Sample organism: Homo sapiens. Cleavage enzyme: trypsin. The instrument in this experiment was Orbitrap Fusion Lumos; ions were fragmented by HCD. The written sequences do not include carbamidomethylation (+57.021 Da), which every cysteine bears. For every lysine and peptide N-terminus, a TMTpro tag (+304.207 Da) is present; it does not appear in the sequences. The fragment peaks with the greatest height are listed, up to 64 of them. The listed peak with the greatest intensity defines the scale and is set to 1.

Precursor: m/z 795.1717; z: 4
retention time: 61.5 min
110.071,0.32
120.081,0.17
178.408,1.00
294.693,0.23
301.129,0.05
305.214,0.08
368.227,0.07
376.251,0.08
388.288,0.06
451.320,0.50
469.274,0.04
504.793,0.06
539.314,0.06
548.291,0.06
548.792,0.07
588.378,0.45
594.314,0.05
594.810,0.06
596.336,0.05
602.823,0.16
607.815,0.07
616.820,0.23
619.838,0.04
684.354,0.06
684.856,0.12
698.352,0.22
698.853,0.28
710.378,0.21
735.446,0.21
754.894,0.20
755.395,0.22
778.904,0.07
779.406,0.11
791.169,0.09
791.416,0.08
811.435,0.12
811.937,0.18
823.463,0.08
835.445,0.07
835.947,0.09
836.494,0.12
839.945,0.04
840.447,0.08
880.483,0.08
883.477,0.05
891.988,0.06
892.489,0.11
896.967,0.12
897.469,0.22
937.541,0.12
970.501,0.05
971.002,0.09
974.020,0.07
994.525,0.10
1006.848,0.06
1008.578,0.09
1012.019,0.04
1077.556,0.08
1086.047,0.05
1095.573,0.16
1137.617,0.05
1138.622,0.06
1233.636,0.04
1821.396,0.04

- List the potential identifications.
  1. AYGNLGNTHYLLGNFTEATTFHK (99%)

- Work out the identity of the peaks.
  y1 451.320
y2 588.378
y2(2+) 294.693
y3 735.446
y3(2+) 368.227
y4 836.494
y5 937.541
y5(2+) 469.274
y6 1008.578
y6(2+) 504.793
y7 1137.617
y8(2+) 619.838
y11(2+) 778.904
y12(2+) 835.445
y13(2+) 891.988
b1 376.251
b2 539.314
b3 596.336
b4 710.378
b5 823.463
b6 880.483
b7 994.525
b8 1095.573
b9(2+) 616.820
b10(2+) 698.352
b11(2+) 754.894
b12(2+) 811.435
b13(2+) 839.945
b14(2+) 896.967
b15(2+) 970.501
y9-NH3(2+) 684.856
y13-NH3(2+) 883.477
b8-H2O 1077.556
b9-H2O(2+) 607.815
b16-H2O(2+) 1012.019
int HY 301.129
imm(H) 110.071
imm(F) 120.081
tag ion 305.214
b10(2+) isotope 698.853
b11(2+) isotope 755.395
y11(2+) isotope 779.406
b12(2+) isotope 811.937
y12(2+) isotope 835.947
y13(2+) isotope 892.489
b14(2+) isotope 897.469
b15(2+) isotope 971.002
y7 isotope 1138.622

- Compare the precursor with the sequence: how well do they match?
  The theoretical value, m/z 795.1708, yields a relative error of +1.2 ppm.

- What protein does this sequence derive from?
  G-protein-signaling modulator 1 (GPSM1, Q86YR5), residues 211 to 233.

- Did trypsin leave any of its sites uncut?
  No missed sites.

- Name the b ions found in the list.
  b1, b2, b3, b4, b5, b6, b7, b8, b9, b10, b11, b12, b13, b14 and b15.